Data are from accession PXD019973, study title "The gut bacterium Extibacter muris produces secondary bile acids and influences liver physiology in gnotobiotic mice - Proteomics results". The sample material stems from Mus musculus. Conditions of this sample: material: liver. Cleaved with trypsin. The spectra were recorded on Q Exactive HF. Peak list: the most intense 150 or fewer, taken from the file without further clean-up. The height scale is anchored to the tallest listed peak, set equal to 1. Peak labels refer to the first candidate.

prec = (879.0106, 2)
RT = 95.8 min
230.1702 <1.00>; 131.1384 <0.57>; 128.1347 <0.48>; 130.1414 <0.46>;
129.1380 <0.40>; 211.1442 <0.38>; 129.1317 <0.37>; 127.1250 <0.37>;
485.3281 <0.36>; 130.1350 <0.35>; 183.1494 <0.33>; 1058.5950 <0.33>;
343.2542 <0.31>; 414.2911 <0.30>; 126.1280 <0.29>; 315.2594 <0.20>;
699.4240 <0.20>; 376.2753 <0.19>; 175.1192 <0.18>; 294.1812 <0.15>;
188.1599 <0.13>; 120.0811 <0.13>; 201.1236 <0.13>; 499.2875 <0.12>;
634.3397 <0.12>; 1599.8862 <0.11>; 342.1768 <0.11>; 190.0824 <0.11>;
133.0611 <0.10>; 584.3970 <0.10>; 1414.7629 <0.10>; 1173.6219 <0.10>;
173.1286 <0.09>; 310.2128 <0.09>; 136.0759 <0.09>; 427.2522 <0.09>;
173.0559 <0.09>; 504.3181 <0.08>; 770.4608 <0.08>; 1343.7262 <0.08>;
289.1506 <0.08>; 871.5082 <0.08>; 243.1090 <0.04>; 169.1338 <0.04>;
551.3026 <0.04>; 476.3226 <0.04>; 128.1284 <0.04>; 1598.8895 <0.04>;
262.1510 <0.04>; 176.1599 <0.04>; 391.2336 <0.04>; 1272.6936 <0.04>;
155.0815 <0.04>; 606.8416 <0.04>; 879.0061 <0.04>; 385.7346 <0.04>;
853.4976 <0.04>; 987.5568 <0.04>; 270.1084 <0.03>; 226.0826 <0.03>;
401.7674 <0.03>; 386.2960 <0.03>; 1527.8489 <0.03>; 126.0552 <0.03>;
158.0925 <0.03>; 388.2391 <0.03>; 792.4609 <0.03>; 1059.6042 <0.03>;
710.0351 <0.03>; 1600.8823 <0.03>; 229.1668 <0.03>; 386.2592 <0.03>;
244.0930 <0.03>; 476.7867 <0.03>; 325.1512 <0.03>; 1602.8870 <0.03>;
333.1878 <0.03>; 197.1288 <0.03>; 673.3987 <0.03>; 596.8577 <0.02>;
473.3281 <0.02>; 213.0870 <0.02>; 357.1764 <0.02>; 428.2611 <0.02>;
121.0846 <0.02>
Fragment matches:
175.12	y1 +R
262.15	y2 +S
333.19	y3 +A
673.40	y6 +QVL
987.56	y9 +TVN
1058.60	y10 +A
1173.62	y11 +D
1272.69	y12 +V
1343.73	y13 +A
1414.76	y14 +A
343.25	b1 +(+229.16)-L
414.29	b2 +A
485.33	b3 +A
584.40	b4 +V
699.42	b5 +D
770.46	b6 +A
871.51	b7 +T
158.09	y1-NH3
428.26	y4-H2O
853.50	b7-H2O
315.26	a1
386.30	a2
879.01	precursor^2
342.18	internal VNQ
357.18	internal AAVD
230.17	whole tag
126.13	tag reporter
127.13	tag reporter
128.13	tag reporter
128.13	tag reporter
129.13	tag reporter
129.14	tag reporter
130.14	tag reporter
130.14	tag reporter
131.14	tag reporter
1059.60	y10 M+1
Match: (+229.16)-LAAVDATVNQVLASR 0.99
Molecular formula: C73[13C]4H134N21[15N]O24; Error: +1.2 ppm; Matched intensity: 67%; Bonds covered: 11 of 14; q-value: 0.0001; Source protein: Protein disulfide-isomerase A6 (Pdia6, Q922R8); Location: 217-231; Measured neutral mass: 1756.007 Da; Residues the ladder does not order: V8-N9, Q10-L12